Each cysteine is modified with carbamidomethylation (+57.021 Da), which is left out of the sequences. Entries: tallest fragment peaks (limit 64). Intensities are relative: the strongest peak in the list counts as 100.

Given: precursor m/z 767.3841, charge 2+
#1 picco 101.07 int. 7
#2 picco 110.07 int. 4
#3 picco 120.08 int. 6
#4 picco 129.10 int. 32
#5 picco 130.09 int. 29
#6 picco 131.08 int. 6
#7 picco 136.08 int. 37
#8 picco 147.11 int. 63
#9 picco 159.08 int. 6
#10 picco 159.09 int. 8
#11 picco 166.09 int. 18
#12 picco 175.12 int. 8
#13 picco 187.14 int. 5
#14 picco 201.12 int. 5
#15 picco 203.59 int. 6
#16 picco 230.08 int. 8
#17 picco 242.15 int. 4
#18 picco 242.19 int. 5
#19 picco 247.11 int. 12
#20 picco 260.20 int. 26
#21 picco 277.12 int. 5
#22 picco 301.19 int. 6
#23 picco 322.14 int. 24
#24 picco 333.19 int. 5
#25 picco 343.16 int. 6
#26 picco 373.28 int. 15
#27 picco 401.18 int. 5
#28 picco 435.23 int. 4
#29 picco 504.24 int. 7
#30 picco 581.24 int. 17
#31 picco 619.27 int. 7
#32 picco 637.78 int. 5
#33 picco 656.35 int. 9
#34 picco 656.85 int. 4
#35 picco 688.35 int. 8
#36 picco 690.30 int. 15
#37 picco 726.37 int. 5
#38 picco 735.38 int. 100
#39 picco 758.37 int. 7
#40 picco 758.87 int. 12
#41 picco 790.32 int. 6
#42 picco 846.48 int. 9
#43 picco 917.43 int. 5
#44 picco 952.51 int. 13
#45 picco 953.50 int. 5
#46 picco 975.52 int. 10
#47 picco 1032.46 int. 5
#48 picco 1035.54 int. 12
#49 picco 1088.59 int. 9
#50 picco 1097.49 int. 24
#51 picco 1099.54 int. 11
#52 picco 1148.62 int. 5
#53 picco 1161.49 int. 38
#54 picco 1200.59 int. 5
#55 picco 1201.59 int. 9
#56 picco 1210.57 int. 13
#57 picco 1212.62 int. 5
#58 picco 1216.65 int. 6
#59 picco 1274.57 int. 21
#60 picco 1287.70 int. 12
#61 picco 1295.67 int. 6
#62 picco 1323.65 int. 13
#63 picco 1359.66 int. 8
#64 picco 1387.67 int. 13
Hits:
#1 SAYLM[+15.9949]GLNSADLLK + a sodium ion in place of a proton (+21.982 Da) (site open): 90%
Precursor neutral mass: 1532.754 Da
Fragment ions: 735.38 [precursor-CH4SO++], 147.11 [y1], 1161.49 [b11], 136.08 [immonium Y], 129.10 [y1-H2O], 130.09 [y1-NH3], 260.20 [y2], 322.14 [b3], 1097.49 [b11-CH4SO], 1274.57 [b12], 373.28 [y3], 1323.65 [b13-CH4SO], 1387.67 [b13], 952.51 [y9], 1210.57 [b12-CH4SO], 758.87 [precursor-NH3++], 1099.54 [y10], 656.35 [y12-CH4SO++], 688.35 [y12++], 1359.66 [a13], 159.08 [b2], 131.08 [a2], 242.19 [y2-H2O], 1148.62 [y11-CH4SO], 435.23 [b4]

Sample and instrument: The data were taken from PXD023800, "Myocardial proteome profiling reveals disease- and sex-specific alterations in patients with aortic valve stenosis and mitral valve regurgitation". Organism(s): Homo sapiens. Sample conditions: run type: pooled QC; method: Q Exactive HF-X, label-free data-dependent acquisition, unfractionated. The protease here was trypsin. MS/MS fragmentation: HCD.